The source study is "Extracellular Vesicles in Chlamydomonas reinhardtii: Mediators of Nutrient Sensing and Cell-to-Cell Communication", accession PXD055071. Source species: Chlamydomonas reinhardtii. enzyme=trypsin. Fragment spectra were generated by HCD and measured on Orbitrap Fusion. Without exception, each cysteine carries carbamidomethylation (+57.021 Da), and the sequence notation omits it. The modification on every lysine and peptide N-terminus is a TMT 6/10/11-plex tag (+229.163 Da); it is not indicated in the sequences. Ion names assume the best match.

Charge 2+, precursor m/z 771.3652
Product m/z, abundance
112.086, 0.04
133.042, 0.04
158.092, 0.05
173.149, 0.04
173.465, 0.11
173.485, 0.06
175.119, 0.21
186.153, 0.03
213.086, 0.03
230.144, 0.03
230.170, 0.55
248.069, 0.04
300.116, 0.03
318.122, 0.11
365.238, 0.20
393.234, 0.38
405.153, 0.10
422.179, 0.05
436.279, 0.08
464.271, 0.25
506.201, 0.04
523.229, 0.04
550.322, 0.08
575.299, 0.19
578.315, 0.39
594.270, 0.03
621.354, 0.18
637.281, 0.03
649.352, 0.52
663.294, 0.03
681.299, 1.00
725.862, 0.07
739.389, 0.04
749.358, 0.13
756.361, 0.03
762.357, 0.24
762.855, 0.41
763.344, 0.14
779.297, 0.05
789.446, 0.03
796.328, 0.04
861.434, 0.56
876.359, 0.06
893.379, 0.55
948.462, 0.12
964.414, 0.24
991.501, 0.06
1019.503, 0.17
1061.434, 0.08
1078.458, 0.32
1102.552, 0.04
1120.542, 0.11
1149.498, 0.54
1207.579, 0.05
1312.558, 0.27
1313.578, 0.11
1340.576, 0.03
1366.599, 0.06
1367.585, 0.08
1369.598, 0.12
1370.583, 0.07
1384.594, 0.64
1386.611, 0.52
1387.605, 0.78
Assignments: 681.299 is y(6), 861.434 is b(6), 230.170 is cleaved tag, 893.379 is y(8), 1149.498 is y(11), 649.352 is b(4), 762.855 is precursor-NH3++, 578.315 is b(3), 393.234 is b(1), 1078.458 is y(10), 464.271 is b(2), 964.414 is y(9), 762.357 is precursor-H2O++, 175.119 is y(1), 365.238 is a(1), 621.354 is a(4), 1019.503 is b(8), 948.462 is b(7), 1120.542 is b(9), 318.122 is y(2)-NH3, 405.153 is y(3)-NH3, 550.322 is a(3), 436.279 is a(2), 1061.434 is y(10)-NH3, 876.359 is y(8)-NH3, 991.501 is a(8), 158.092 is y(1)-NH3, 779.297 is y(7)-NH3, 1207.579 is b(10), 422.179 is y(3), 133.042 is C(cam) immonium, 523.229 is y(4), 506.201 is y(4)-NH3, 248.069 is SC internal, 112.086 is R-NH3 immonium, 796.328 is y(7), 594.270 is y(5), 663.294 is y(6)-H2O, 213.086 is PD internal
Proposed sequence: YANAPDSATSCR
How sure: 99%
Lower-ranked matches: none in contention
Mods: only the fixed ones | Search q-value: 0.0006 | Cleavage: one end was not made by the enzyme